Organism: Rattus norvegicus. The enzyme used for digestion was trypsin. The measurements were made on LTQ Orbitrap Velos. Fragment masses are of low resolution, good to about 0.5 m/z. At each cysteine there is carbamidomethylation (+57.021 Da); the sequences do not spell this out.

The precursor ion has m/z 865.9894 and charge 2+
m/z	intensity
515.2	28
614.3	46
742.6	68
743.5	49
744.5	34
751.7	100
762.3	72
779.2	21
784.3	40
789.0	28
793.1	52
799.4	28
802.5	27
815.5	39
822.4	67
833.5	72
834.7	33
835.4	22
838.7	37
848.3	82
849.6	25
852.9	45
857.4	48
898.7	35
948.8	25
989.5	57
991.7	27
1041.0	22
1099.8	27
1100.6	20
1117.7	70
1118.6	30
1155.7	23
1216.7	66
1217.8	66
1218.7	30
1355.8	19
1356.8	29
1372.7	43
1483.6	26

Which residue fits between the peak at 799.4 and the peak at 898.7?
With a residue mass of 99.1, valine (V) matches the gap of 99.3.

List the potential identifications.
TKEGVVQGVASVAEKTK
Confidence in the match: 0.99
Other possibilities: -

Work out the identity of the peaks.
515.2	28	b5
614.3	46	b6
742.6	68	?
743.5	49	?
744.5	34	?
751.7	100	y15 2+
762.3	72	y7
779.2	21	?
784.3	40	?
789.0	28	?
793.1	52	b16 2+
799.4	28	b8
802.5	27	?
815.5	39	y16 2+
822.4	67	?
833.5	72	y8
834.7	33	?
835.4	22	?
838.7	37	?
848.3	82	?
849.6	25	?
852.9	45	?
857.4	48	precursor-H2O 2+
898.7	35	b9
948.8	25	?
989.5	57	y10
991.7	27	?
1041.0	22	?
1099.8	27	?
1100.6	20	?
1117.7	70	y11
1118.6	30	y11 isotope
1155.7	23	b12
1216.7	66	y12
1217.8	66	?
1218.7	30	?
1355.8	19	b14
1356.8	29	?
1372.7	43	y14
1483.6	26	?